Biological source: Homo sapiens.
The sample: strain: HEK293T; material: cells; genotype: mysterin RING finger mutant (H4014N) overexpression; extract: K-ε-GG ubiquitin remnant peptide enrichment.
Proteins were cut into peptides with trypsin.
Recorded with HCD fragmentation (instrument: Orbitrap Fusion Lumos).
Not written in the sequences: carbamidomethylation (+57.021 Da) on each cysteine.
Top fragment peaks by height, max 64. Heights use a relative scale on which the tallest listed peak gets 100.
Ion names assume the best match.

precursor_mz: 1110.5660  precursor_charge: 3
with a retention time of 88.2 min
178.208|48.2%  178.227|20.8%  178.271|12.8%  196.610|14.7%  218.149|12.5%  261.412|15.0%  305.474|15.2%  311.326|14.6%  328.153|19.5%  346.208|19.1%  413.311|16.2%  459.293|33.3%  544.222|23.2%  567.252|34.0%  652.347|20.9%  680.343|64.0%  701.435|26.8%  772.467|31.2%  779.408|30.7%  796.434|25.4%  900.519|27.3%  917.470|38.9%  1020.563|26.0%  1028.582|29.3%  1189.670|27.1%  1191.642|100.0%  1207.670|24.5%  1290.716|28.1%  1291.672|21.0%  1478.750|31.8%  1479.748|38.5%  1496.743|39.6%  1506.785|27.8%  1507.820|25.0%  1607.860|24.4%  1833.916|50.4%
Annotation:
- y2+, 218.149
- y3+, 346.208
- y4+, 459.293
- y5+, 701.435
- y6+, 772.467
- y7+, 900.519
- y8+, 1028.582
- y9+, 1191.642
- y10+, 1290.716
- y12+, 1506.785
- y13+, 1607.860
- y15+, 1833.916
- y15++, 917.470
- b7+, 796.434
- b11+, 1207.670
- b13+, 1496.743
- b5-NH3+, 567.252
- b6-NH3+, 680.343
- b7-NH3+, 779.408
- b9-NH3+, 1020.563
- b11-H2O+, 1189.670
- b13-H2O+, 1478.750
- b13-NH3+, 1479.748
- PETSE internal, 544.222
Ranking:
- QPFPNIVQLGLCEPETSEVYQQAK[+114.0429]LQAK [0.99]
Chemical formula: C147H233N39O47S
Error: -0.0 ppm
Matched intensity: 77%
Bond coverage: 14 of 27
Protein match: Apoptotic protease-activating factor 1 (APAF1, O14727)
Protein's organism: Homo sapiens
Precursor neutral mass: 3328.676 Da
Stretches of unproven order: Q1-V7, Q8-L11, C12-E13, P14-E15, S17-E18, A27-K28